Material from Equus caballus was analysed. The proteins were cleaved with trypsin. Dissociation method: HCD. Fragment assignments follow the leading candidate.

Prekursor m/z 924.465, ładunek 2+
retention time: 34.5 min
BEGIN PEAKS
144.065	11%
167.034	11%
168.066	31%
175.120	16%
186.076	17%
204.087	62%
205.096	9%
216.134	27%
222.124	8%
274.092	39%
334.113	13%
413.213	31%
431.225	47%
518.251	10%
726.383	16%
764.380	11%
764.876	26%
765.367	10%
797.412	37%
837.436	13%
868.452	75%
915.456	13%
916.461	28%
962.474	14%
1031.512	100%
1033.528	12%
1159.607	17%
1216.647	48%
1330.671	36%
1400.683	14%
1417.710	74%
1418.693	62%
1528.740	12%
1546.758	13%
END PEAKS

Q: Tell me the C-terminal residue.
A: R (arginine).

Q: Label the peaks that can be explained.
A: 175.120 = y1, 726.383 = y6, 797.412 = y7, 868.452 = y8, 1031.512 = y9, 1159.607 = y10, 1216.647 = y11, 1330.671 = y12, 1417.710 = y13, 837.436 = y15^2, 431.225 = b4, 518.251 = b5, 1400.683 = y13-NH3, 1528.740 = y14-NH3, 764.380 = y14-H2O^2, 764.876 = y14-NH3^2, 413.213 = b4-H2O, 962.474 = b9-H2O, 915.456 = prec-H2O^2, 216.134 = int. SK

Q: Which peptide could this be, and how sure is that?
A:
1) SSKQSNGKYAASSYLTR: 99%

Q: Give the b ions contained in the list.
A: b4 and b5.

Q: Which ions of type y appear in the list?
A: y1, y6, y7, y8, y9, y10, y11, y12, y13 and y15.